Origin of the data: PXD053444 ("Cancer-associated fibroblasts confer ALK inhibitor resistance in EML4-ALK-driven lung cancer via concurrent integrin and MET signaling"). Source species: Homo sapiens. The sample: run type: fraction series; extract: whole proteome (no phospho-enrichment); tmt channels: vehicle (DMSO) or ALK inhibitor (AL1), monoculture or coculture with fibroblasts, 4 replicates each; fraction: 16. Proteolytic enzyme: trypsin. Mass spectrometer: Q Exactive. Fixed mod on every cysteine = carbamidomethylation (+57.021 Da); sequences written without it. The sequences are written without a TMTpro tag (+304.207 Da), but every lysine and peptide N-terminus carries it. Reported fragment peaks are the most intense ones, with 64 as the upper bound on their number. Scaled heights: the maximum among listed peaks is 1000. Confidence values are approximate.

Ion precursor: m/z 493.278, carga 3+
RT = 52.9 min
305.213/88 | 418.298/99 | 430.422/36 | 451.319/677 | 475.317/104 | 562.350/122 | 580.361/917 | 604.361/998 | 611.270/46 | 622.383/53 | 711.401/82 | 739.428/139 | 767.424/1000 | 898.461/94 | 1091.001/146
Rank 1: LGEYMEK
Assignment confidence: 99%
Modified residues: only the fixed ones
Chemical formula: C54[13C]14H110N10[15N]4O19S
Calculated mass: 1476.8143 Da
Backbone bonds with an ion: 6 of 6
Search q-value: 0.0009
Order not shown by the fragments: none
Assigned peaks: whole tag at 305.213, b1 at 418.298, y1 at 451.319, b2 at 475.317, y2-18 at 562.350, y2 at 580.361, b3 at 604.361, y3 at 711.401, a4 at 739.428, b4 at 767.424, b5 at 898.461